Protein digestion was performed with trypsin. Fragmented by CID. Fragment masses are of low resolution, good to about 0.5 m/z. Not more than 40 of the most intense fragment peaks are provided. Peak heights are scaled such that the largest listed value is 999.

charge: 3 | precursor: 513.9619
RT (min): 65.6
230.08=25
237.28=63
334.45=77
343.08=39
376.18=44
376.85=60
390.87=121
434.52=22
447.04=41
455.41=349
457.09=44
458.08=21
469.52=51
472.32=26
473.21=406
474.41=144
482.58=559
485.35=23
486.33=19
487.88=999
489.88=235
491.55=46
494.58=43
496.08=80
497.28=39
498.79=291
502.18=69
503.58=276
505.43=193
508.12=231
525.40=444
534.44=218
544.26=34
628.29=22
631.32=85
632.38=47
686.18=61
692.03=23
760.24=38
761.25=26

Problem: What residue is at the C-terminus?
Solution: Lysine, i.e. K.

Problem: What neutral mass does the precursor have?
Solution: Taking the proton mass 1.00728 off the m/z and then multiplying by 3 gives 1538.864 Da.

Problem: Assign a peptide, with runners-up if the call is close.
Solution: [+229.1629]-WHNLESAPK[+229.1629]
Assignment confidence: 99%

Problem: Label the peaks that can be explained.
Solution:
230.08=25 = ?
237.28=63 = ?
334.45=77 = ?
343.08=39 = ?
376.18=44 = y1
376.85=60 = ?
390.87=121 = b4(2+)
434.52=22 = ?
447.04=41 = ?
455.41=349 = b5(2+)
457.09=44 = ?
458.08=21 = ?
469.52=51 = ?
472.32=26 = ?
473.21=406 = y2
474.41=144 = ?
482.58=559 = ?
485.35=23 = ?
486.33=19 = ?
487.88=999 = ?
489.88=235 = b6-H2O(2+)
491.55=46 = ?
494.58=43 = ?
496.08=80 = ?
497.28=39 = ?
498.79=291 = b6(2+)
502.18=69 = ?
503.58=276 = ?
505.43=193 = ?
508.12=231 = p-H2O(3+)
525.40=444 = a2 or b7-H2O(2+)
534.44=218 = b7(2+)
544.26=34 = y3
628.29=22 = ?
631.32=85 = y4
632.38=47 = ?
686.18=61 = ?
692.03=23 = ?
760.24=38 = y5
761.25=26 = ?